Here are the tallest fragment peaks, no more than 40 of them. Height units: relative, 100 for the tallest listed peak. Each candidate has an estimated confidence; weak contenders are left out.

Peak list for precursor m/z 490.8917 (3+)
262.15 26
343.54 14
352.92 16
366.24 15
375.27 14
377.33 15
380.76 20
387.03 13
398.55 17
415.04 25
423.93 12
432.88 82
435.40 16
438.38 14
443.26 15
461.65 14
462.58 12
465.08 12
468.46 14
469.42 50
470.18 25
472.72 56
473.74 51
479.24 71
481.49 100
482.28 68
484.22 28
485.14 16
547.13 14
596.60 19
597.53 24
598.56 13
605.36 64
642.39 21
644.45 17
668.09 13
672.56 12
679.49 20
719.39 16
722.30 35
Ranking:
1. LFHHTLDDDDSR (prob. 98%)
Modifications: none
Mass error: -0.2 ppm
Matched intensity: 34%
Backbone bonds with an ion: 5 of 11
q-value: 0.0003
Observed mass: 1469.653 Da
Residues whose order the peaks leave open: F2-L6, S11-R12
Labelled peaks:
262.15 26 y2
343.54 14 ?
352.92 16 ?
366.24 15 ?
375.27 14 b6^2
377.33 15 y3
380.76 20 ?
387.03 13 ?
398.55 17 ?
415.04 25 ?
423.93 12 b7-H2O^2
432.88 82 b7^2
435.40 16 ?
438.38 14 ?
443.26 15 ?
461.65 14 ?
462.58 12 ?
465.08 12 ?
468.46 14 ?
469.42 50 ?
470.18 25 ?
472.72 56 ?
473.74 51 ?
479.24 71 ?
481.49 100 b8-H2O^2
482.28 68 ?
484.22 28 ?
485.14 16 ?
547.13 14 ?
596.60 19 ?
597.53 24 ?
598.56 13 ?
605.36 64 b10^2
642.39 21 ?
644.45 17 ?
668.09 13 ?
672.56 12 ?
679.49 20 y11^2
719.39 16 ?
722.30 35 y6

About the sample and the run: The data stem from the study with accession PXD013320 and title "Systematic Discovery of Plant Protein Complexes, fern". Derived from Ceratopteris richardii. Experimental condition: run type: fraction series; material: frond extract; extract: native extract, size exclusion chromatography. Proteins were proteolysed with trypsin. Measured on Orbitrap Fusion. Fragment m/z values are accurate only to about 0.5.